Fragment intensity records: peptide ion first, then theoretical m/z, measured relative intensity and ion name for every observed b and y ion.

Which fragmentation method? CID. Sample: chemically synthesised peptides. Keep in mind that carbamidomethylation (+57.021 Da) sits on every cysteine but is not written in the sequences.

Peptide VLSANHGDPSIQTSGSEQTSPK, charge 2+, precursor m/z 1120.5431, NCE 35
432.245 = 20 <y4>
560.304 = 40 <y5>
622.331 = 90 <b6>
660.831 = 10 <b13++>
679.352 = 40 <b7>
689.346 = 20 <y6>
776.378 = 80 <y7>
794.379 = 850 <b8>
833.400 = 60 <y8>
878.411 = 80 <y17++>
891.432 = 10 <b9>
920.432 = 100 <y9>
935.432 = 40 <y18++>
970.951 = 40 <y19++>
978.464 = 20 <b10>
998.964 = 20 <b20++>
1014.467 = 130 <y20++>
1021.480 = 130 <y10>
1047.490 = 10 <b21++>
1071.009 = 20 <y21++>
1091.548 = 90 <b11>
1149.538 = 90 <y11>
1219.607 = 90 <b12>
1262.622 = 50 <y12>
1320.654 = 30 <b13>
1349.654 = 10 <y13>
1407.686 = 20 <b14>
1446.707 = 1000 <y14>
1551.740 = 20 <b16>
1561.734 = 40 <y15>
1618.755 = 130 <y16>
1680.782 = 40 <b17>
1755.814 = 20 <y17>
1808.841 = 20 <b18>
1996.921 = 30 <b20>

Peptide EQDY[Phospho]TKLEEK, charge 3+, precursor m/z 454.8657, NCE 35
258.108 = 30 <b2>
259.645 = 30 <y4++>
276.155 = 80 <y2>
323.692 = 30 <y5++>
374.216 = 430 <y6++>
405.198 = 40 <y3>
495.731 = 250 <y7++>
518.282 = 120 <y4>
544.221 = 70 <b8++>
553.244 = 1000 <y8++>
608.742 = 20 <b9++>

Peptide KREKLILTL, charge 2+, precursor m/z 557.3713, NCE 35
233.150 = 130 <y2>
285.203 = 20 <b2>
328.216 = 60 <b5++>
346.234 = 30 <y3>
384.758 = 140 <b6++>
414.246 = 30 <b3>
441.300 = 750 <b7++>
491.824 = 1000 <b8++>
493.324 = 40 <y8++>
542.341 = 40 <b4>
655.425 = 100 <b5>
700.497 = 10 <y6>
768.509 = 340 <b6>
829.539 = 20 <y7>
881.593 = 260 <b7>

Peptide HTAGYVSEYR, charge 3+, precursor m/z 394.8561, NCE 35
175.119 = 20 <y1>
265.622 = 40 <b5++>
277.632 = 420 <y4++>
315.156 = 680 <b6++>
327.166 = 200 <y5++>
338.182 = 180 <y2>
358.672 = 220 <b7++>
367.172 = 50 <b4>
423.193 = 30 <b8++>
467.225 = 130 <y3>
504.725 = 20 <b9++>
530.236 = 780 <b5>
554.257 = 1000 <y4>
629.304 = 280 <b6>
653.325 = 20 <y5>

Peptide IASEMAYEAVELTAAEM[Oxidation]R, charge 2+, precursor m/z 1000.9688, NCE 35
322.154 = 50 <y2>
401.203 = 20 <b4>
451.197 = 200 <y3>
522.234 = 410 <y4>
532.244 = 20 <b5>
593.271 = 540 <y5>
603.281 = 40 <b6>
694.319 = 720 <y6>
766.344 = 70 <b7>
800.871 = 10 <y14++>
807.403 = 500 <y7>
865.392 = 40 <y15++>
895.387 = 140 <b8>
908.908 = 30 <y16++>
936.445 = 1000 <y8>
944.427 = 50 <y17++>
966.424 = 250 <b9>
1035.514 = 450 <y9>
1065.492 = 360 <b10>
1106.551 = 390 <y10>
1194.535 = 360 <b11>
1235.594 = 310 <y11>
1307.619 = 360 <b12>
1398.657 = 260 <y12>
1408.667 = 240 <b13>
1469.694 = 130 <y13>
1479.704 = 130 <b14>
1550.741 = 180 <b15>
1600.734 = 50 <y14>
1679.783 = 60 <b16>
1826.819 = 40 <b17>

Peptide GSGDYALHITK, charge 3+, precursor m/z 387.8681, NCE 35
145.061 = 60 <b2>
317.109 = 10 <b4>
341.716 = 20 <y6++>
423.248 = 40 <y7++>
480.761 = 50 <y8++>
509.272 = 1000 <y9++>

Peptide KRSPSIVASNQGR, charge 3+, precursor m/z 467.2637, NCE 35
232.140 = 60 <y2>
278.664 = 10 <b5++>
281.141 = 40 <y5++>
285.203 = 10 <b2>
316.659 = 90 <y6++>
335.206 = 150 <b6++>
360.199 = 90 <y3>
366.193 = 110 <y7++>
384.740 = 410 <b7++>
420.259 = 430 <b8++>
474.242 = 190 <y4>
520.796 = 60 <b10++>
556.320 = 20 <b5>
561.274 = 820 <y5>
584.825 = 60 <b11++>
613.336 = 10 <b12++>
632.311 = 1000 <y6>
636.344 = 30 <y12++>
669.404 = 230 <b6>
731.379 = 200 <y7>
768.473 = 110 <b7>
839.510 = 20 <b8>